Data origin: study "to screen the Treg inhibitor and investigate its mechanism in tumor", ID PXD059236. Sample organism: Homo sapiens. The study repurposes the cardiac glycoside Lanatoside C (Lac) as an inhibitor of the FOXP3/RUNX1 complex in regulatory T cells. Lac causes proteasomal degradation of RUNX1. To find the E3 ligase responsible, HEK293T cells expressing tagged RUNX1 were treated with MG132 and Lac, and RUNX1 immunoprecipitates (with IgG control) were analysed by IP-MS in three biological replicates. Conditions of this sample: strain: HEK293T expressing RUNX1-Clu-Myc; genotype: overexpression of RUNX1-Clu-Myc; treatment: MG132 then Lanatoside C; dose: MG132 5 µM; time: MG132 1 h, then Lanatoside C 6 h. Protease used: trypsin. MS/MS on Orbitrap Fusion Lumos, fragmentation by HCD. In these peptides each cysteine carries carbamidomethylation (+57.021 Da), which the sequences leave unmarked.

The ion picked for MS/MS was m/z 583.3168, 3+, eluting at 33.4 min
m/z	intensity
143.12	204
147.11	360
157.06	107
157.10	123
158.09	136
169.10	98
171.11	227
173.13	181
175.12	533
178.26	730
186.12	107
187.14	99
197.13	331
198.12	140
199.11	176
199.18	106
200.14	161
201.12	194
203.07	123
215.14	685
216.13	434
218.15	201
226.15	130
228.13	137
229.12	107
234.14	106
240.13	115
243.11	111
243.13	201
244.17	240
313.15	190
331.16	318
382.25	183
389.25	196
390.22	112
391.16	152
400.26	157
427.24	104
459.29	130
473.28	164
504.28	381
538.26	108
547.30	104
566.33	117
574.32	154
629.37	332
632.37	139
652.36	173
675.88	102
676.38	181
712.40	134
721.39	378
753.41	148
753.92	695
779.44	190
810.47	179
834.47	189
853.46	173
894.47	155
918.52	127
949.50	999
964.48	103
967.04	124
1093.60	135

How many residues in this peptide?
Length: 15 residues.

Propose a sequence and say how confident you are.
ELANQVAKDFKDITR
Certainty: 0.99

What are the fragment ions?
175.12 (y1+), 389.25 (y3+), 504.28 (y4+), 632.37 (y5+), 779.44 (y6+), 390.22 (y6++), 894.47 (y7+), 1093.60 (y9+), 547.30 (y9++), 753.41 (y13++), 243.13 (b2+), 158.09 (y1-NH3+), 186.12 (y3-H2O++), 652.36 (y11-NH3++), 538.26 (b5-H2O+), 215.14 (a2+)
Apparently also in the isolation window: KGLTPSQIGVILRDSHGVAQVR (4+, m/z 583.59): 400.26 (b4+), 473.28 (y4+), 629.37 (y6+), 712.40 (b7+), 853.46 (y8+)